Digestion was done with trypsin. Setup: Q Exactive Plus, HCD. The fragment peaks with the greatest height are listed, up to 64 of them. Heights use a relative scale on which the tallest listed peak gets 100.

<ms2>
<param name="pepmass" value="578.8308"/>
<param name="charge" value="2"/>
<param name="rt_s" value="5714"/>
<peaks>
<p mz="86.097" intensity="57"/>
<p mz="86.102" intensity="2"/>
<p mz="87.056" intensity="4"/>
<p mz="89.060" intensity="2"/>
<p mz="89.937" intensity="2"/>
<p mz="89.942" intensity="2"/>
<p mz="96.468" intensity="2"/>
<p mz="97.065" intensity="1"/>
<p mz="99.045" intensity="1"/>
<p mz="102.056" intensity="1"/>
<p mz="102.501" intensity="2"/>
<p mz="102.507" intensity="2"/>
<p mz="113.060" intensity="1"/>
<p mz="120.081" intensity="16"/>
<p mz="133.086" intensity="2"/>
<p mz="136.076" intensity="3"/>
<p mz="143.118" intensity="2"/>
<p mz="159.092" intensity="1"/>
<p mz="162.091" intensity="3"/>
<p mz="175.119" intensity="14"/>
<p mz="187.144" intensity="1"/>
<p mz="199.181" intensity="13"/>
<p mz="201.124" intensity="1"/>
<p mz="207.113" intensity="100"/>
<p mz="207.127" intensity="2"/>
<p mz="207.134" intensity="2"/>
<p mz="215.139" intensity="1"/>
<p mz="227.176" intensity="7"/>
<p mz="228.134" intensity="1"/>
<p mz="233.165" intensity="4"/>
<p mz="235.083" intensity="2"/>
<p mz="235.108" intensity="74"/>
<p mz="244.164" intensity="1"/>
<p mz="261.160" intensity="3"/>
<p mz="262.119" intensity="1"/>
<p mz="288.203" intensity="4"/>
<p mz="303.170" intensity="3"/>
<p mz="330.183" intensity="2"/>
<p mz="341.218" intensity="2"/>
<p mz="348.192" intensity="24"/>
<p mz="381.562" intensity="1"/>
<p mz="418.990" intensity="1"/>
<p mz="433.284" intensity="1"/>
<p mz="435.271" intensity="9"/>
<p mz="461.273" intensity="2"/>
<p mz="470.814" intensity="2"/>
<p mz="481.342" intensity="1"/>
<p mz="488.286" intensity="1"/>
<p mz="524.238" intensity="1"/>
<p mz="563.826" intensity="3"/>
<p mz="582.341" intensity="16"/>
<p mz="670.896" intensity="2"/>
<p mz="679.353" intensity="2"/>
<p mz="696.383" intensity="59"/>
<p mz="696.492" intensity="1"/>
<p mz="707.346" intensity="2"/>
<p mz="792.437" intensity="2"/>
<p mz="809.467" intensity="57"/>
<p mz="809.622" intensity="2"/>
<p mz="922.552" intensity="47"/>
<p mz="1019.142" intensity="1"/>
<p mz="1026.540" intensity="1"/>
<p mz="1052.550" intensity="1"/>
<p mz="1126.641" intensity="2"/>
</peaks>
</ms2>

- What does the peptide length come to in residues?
  Peptide length = 9 residues.

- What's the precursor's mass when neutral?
  1155.647 Da = 2 × (m/z − 1.00728).

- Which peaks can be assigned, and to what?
  207.113 [a2], 235.108 [b2], 696.383 [y5], 86.097 [L/I immonium], 809.467 [y6], 922.552 [y7], 348.192 [b3], 120.081 [F immonium], 582.341 [y4], 175.119 [y1], 199.181 [int LL-CO], 435.271 [y3], 227.176 [int LL], 288.203 [y2], 233.165 [int FL-CO], 87.056 [N immonium], 261.160 [int FL], 792.437 [y6-NH3], 679.353 [y5-NH3], 341.218 [int LLN], 330.183 [b3-H2O], 461.273 [b4], 488.286 [int FLLN], 262.119 [int NF], 228.134 [int LN], 433.284 [a4]

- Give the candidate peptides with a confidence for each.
  * SFLLNFFLR (secure, 99%)

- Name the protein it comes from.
  GB1/RHD3-type G domain-containing protein (L3Y34_005571, A0AAE9AET0, Caenorhabditis briggsae), residues 83 to 91 (other genes whose proteins hold it: 2).

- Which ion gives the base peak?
  That peak, m/z 207.113, is a2: the first 2 residues (SF), charge 1+, minus CO.

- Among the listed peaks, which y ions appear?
  y1, y2, y3, y4, y5, y6 and y7.

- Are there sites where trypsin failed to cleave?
  No, none.